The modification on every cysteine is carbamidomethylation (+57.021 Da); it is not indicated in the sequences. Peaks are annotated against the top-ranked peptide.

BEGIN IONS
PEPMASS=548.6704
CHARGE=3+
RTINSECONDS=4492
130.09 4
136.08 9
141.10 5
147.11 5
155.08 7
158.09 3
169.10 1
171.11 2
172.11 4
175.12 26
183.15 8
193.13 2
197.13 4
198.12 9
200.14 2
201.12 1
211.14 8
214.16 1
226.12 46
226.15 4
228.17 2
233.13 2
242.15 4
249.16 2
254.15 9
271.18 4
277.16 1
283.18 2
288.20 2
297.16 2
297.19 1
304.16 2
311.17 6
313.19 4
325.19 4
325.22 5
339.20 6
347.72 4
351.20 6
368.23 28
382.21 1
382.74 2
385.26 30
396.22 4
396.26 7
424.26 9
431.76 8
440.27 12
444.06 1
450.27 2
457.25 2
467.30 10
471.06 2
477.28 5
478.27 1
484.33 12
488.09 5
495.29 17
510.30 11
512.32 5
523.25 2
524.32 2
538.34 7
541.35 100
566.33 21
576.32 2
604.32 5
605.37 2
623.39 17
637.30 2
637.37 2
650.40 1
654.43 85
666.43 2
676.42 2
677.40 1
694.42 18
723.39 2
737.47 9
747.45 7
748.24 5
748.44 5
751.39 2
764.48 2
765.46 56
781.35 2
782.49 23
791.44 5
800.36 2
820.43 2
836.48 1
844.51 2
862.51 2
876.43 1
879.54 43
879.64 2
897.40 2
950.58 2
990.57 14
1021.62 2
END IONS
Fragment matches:
y1	175.12
y2	288.20
y3	385.26
y3^2	193.13
y4	484.33
y5	541.35
y5^2	271.18
y6	654.43
y7	782.49
y8	879.54
y8^2	440.27
y9	950.58
y10	1021.62
b2	200.14
b3	297.19
b6	510.30
b7	623.39
b8	694.42
b8^2	347.72
b9	765.46
b10	862.51
b10^2	431.76
b11	990.57
y1-NH3	158.09
y3-NH3	368.23
y4-NH3	467.30
y5-NH3	524.32
b4-NH3^2	169.10
b7-H2O	605.37
b8-H2O	676.42
b8-NH3	677.40
b8-NH3^2	339.20
b9-H2O	747.45
b9-NH3	748.44
b10-H2O	844.51
a8	666.43
a9	737.47
int. PG	155.08
int. GL	171.11
int. PL-CO	183.15
int. VP	197.13
int. PQ-CO	198.12
int. PL	211.14
int. QI-CO	214.16
int. PQ	226.12
int. QI	242.15
int. PGV	254.15
int. APQ	297.16
int. PGVG	311.17
int. GLAA	313.19
int. APGV	325.19
int. PQIG	396.22
int. PGVGL	424.26
int. PQIGV	495.29
Candidates:
1. KAPGVGLAAPQIGVPLR | 99%
Chemical formula: C75H130N22O19; Calculated mass: 1642.9883 Da; Precursor error: +0.7 ppm; Cleavages seen: 13 of 16; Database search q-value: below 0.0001; Protein's organism: Cajanus cajan; Precursor neutral mass: 1642.989 Da

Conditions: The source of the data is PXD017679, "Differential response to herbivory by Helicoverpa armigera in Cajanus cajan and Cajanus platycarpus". Organism: Cajanus cajan. Experimental condition: material: leaf. Digestion was done with trypsin. Which instrument? Q Exactive HF.